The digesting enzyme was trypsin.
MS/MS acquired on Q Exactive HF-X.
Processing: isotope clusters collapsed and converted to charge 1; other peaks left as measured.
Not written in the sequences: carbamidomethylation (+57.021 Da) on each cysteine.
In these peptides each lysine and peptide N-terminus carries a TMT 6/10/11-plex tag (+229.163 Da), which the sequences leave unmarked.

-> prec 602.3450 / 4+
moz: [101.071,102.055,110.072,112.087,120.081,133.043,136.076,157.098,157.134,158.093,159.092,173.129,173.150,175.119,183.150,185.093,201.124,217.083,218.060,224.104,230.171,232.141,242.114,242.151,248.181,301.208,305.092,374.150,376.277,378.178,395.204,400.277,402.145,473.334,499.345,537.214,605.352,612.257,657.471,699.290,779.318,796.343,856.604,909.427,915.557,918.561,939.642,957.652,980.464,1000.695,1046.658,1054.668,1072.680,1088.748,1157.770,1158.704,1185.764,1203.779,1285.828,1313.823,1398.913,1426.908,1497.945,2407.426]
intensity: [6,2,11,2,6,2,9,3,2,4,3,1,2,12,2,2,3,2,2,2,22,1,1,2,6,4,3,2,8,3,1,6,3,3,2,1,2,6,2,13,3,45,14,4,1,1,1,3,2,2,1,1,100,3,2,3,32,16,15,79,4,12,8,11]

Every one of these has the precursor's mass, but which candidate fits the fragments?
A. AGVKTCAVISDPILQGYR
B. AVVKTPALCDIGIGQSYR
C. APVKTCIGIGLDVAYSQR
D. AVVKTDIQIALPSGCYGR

D, AVVKTDIQIALPSGCYGR.

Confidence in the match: confident
Fragment assignments:
| m/z | ion |
|---|---|
| 175.12 | y1+ +R |
| 232.14 | y2+ +G |
| 395.20 | y3+ +Y |
| 612.26 | y5+ +GC |
| 699.29 | y6+ +S |
| 796.34 | y7+ +P |
| 909.43 | y8+ +L |
| 980.46 | y9+ +A |
| 301.21 | b1+ +A |
| 400.28 | b2+ +V |
| 499.35 | b3+ +V |
| 856.60 | b4+ +K |
| 957.65 | b5+ +T |
| 1072.68 | b6+ +D |
| 1185.76 | b7+ +I |
| 1313.82 | b8+ +Q |
| 1426.91 | b9+ +I |
| 1497.95 | b10+ +A |
| 158.09 | y1-NH3+ |
| 378.18 | y3-NH3+ |
| 779.32 | y7-NH3+ |
| 939.64 | b5-H2O+ |
| 1054.67 | b6-H2O+ |
| 1157.77 | a7+ |
| 1285.83 | a8+ |
| 1398.91 | a9+ |
| 157.10 | int(PS-CO) |
| 185.09 | int(PS) |
| 217.08 | int(TD) |
| 218.06 | int(GC) |
| 224.10 | int(PSG-H2O) |
| 242.11 | int(PSG) |
| 242.15 | int(IQ) |
| 305.09 | int(SGC) |
| 402.15 | int(PSGC) |
| 101.07 | imm(Q) |
| 112.09 | imm(R-NH3) |
| 133.04 | imm(C(cam)) |
| 136.08 | imm(Y) |
| 230.17 | cleaved tag |